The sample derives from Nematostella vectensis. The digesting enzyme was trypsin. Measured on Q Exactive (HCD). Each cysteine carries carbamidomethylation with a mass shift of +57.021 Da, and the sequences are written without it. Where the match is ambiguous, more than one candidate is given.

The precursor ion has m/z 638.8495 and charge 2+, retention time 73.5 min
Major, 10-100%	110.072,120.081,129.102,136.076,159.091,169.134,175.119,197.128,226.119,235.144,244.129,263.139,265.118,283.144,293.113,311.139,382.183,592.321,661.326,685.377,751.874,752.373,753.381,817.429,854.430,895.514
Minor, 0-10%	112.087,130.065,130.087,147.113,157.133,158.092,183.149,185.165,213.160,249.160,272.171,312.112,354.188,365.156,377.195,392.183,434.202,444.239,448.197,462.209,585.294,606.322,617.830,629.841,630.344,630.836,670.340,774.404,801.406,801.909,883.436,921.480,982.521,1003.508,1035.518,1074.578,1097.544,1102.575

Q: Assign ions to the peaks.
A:
  112.087 imm. R-NH3
  158.092 y1-NH3
  159.091 imm. W
  175.119 y1
  354.188 a3
  365.156 b3-NH3
  382.183 b3
  462.209 b4-NH3
  592.321 b5
  629.841 prec-H2O^2
  630.344 prec-H2O^2+i
  685.377 y5
  817.429 b7
  895.514 y7
  1003.508 b8
  1074.578 a9
  1102.575 b9

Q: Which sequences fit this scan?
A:
- [Gln->pyro-Glu]-QNRPIPQWVR, probability 0.99

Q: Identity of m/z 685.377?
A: m/z 685.377 corresponds to y5, i.e. the last 5 residues (PQWVR), charge 1+.

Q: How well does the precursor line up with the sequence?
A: By calculation the m/z is 638.8491, which means an error of +0.6 ppm.

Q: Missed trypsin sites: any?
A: Missed sites: 0.

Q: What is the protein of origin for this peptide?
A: Large ribosomal subunit protein eL39 (NEMVEDRAFT_v1g245805, A7SK41), residues 19 to 28.